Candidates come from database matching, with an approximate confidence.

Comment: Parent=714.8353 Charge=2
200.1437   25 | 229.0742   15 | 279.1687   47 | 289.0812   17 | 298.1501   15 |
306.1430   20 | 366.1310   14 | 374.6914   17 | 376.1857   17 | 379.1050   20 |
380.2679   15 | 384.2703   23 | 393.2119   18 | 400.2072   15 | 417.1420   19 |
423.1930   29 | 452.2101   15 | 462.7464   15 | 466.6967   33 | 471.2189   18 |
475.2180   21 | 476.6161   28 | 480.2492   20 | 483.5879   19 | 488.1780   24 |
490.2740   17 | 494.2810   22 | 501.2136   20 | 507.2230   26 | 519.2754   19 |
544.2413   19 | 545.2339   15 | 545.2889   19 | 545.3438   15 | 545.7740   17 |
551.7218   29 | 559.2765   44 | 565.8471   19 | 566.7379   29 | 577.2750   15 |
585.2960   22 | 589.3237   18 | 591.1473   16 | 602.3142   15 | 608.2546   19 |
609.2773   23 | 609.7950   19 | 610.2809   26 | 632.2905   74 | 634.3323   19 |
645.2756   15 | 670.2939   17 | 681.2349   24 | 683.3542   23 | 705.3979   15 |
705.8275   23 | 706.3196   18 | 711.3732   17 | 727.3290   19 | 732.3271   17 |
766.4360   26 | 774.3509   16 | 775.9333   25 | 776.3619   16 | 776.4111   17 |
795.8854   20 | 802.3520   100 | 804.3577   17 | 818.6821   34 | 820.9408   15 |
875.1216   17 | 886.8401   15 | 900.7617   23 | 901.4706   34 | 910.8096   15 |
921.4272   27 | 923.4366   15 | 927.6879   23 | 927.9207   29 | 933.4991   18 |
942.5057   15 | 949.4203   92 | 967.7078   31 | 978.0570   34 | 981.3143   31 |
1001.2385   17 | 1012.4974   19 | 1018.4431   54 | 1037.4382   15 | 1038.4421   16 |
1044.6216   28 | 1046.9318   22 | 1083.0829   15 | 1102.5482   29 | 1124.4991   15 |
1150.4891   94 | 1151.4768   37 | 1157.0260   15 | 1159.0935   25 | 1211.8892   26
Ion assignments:
- 802.3520: b7
- 1150.4891: b10
- 949.4203: b8
- 632.2905: b11²⁺
- 1018.4431: b9-H2O
- 279.1687: y2
- 466.6967: b8-NH3²⁺
- 566.7379: b10-H2O²⁺
- 921.4272: a8
- 610.2809: y5-NH3
- 488.1780: b4
- 705.8275: precursor-H2O²⁺
- 475.2180: b8²⁺
- 306.1430: internal SAF
- 480.2492: y4
- 417.1420: b3
- 706.3196: precursor-NH3²⁺
- 393.2119: y3
- 289.0812: b2
- 376.1857: y3-NH3
- 774.3509: a7
Top candidate: (+42.01)-MDQARSAFSNLF [very high, 99%]
Calculated monoisotopic mass: 1427.6503 Da
Precursor mass error: +4.0 ppm
Explained intensity: 33%
Bonds covered: 8 of 11
Observed mass: 1427.656 Da
Order not fixed by the main ion series: M1-D2, R5-A7

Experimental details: Taxon: Mus musculus. Recorded for this sample: material: plasma; extract: endogenous peptide extract. No enzymatic digestion preceded the measurement of these peptides. Mass spectrometer: timsTOF HT.